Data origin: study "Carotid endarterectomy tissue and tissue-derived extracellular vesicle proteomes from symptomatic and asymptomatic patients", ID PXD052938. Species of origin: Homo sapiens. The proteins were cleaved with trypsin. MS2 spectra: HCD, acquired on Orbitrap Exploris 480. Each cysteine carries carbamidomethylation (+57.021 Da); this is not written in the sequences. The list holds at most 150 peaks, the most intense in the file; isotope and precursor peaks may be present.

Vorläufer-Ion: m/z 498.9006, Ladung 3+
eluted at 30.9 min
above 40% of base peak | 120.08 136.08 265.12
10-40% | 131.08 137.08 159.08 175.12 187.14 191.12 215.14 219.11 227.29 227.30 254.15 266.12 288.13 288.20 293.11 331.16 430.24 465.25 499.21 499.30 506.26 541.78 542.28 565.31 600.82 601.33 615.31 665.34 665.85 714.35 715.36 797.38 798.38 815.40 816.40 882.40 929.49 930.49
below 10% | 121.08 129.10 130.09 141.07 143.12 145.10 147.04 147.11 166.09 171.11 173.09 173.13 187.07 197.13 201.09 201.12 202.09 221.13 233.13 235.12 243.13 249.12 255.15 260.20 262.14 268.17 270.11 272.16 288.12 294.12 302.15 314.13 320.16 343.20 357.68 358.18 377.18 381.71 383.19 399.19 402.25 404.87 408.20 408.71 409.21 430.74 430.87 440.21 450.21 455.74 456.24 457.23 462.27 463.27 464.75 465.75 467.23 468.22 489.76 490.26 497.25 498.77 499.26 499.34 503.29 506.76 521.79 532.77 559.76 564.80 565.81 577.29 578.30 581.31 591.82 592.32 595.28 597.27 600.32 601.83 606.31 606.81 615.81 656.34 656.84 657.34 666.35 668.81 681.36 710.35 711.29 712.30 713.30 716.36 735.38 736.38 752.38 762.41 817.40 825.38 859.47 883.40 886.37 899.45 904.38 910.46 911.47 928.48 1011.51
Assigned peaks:
147.11	y1 +K
262.14	y2 +D
288.12	y4(2+) +H[Oxidation]C
904.38	y7 +SEL
559.76	y9(2+) +TL
595.28	y10(2+) +A
668.81	y11(2+) +F
159.08	b2 +GT
377.18	b4 +FA
129.10	y1-H2O
130.09	y1-NH3
886.37	y7-H2O
141.07	b2-H2O
288.13	b3-H2O
131.08	a2
120.08	imm F
121.08	imm F iso1
Best candidate: GTFATLSELH[Oxidation]CDK
Confidence in the match: 0.70
Measured neutral mass: 1493.680 Da